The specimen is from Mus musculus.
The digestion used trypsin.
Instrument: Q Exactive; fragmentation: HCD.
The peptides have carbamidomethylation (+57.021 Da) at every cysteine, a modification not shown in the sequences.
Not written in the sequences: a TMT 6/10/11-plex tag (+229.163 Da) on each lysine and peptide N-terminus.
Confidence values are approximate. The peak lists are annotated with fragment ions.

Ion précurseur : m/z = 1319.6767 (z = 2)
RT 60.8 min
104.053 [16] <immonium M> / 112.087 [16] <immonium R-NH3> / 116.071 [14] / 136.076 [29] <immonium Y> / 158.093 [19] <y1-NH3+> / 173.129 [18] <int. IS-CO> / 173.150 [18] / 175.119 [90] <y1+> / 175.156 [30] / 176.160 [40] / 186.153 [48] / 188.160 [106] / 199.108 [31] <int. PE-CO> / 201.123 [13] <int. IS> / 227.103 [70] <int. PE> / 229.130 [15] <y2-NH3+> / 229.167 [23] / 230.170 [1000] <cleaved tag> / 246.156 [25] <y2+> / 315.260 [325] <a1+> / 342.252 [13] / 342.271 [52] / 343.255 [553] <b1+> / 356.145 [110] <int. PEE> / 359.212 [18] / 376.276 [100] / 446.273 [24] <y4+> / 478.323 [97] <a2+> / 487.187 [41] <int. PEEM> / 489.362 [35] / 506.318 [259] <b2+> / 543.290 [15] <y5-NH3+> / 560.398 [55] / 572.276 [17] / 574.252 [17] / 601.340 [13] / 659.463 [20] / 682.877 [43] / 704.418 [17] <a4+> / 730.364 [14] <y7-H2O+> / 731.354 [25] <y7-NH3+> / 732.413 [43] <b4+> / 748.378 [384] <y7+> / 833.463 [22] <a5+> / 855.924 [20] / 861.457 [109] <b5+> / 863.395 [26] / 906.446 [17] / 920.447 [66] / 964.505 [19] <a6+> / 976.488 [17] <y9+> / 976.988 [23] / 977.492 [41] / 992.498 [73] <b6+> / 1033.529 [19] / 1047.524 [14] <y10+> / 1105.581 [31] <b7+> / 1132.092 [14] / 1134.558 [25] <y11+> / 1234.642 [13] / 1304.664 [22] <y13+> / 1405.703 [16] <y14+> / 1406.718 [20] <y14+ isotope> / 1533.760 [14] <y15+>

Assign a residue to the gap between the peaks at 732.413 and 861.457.
The gap equals 129.044 and corresponds to glutamate (E), which has a residue mass of 129.043.

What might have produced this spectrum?
IYPEEMIQTGISAIDGMNSIAR
Match confidence: 99%

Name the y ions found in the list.
y1, y2, y4, y7, y9, y10, y11, y13, y14 and y15.

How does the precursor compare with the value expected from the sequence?
The theoretical m/z is 1319.6745, which gives an error of +1.6 ppm.

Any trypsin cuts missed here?
It has none.